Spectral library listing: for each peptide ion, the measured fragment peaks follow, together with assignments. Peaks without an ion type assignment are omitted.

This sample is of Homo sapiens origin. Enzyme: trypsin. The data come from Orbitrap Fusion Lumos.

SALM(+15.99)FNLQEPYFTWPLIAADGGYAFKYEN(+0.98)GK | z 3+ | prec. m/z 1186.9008
[136.076]=149 immonium Y
[159.092]=436 immonium W
[204.134]=295 y2
[211.144]=216 internal PL
[261.124]=367 internal PY
[272.160]=556 b3
[295.110]=182 internal M(+15.99)F
[319.161]=352 y3
[324.228]=174 internal PLI
[408.192]=304 internal LM(+15.99)F
[409.155]=145 internal M(+15.99)FN
[419.196]=620 b4
[448.203]=141 y4
[509.239]=281 internal PYFT
[522.240]=153 internal LM(+15.99)FN
[566.263]=230 b5
[581.330]=140 internal PLIAAD
[611.267]=475 y5
[663.277]=356 b6-NH3
[680.307]=272 b6
[695.318]=211 internal PYFTW
[739.363]=285 y6
[746.346]=145 y14++
[775.379]=157 b7-H2O
[793.389]=313 b7
[886.431]=410 y7
[904.420]=188 b8-NH3
[907.957]=358 y17++
[957.465]=269 y8
[1033.471]=329 b9-NH3
[1050.493]=283 b9
[1234.573]=628 y11
[1255.112]=391 y22++
[1255.611]=760 y22++ iso1
[1310.612]=154 b11
[1349.596]=403 y12
[1420.646]=464 y13
[1421.646]=470 y13 iso1
[1491.671]=985 y14
[1604.755]=209 y15
[1611.769]=261 b28-H2O++
[1814.892]=999 y17
Reliability: very strong

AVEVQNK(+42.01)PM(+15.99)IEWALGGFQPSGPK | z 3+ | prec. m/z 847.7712
[120.081]=60 immonium F
[143.118]=174 a2
[159.092]=463 immonium W
[171.113]=122 b2
[229.117]=31 internal VE
[258.124]=50 internal WA
[298.118]=42 internal EW-H2O
[300.154]=211 b3
[301.186]=128 y3
[316.129]=65 internal EW
[357.177]=43 internal EVQ
[371.228]=33 a4
[387.165]=30 internal EWA
[399.223]=96 b4
[485.272]=342 y5
[613.328]=54 y6
[641.330]=48 b6
[760.401]=72 y7
[777.895]=50 b13++
[817.421]=317 y8
[834.429]=35 b14++
[856.436]=50 y9-H2O
[874.442]=999 y9
[987.526]=347 y10
[1058.558]=174 y11
[1063.032]=63 y19-H2O++
[1244.642]=60 y12
Reliability: strong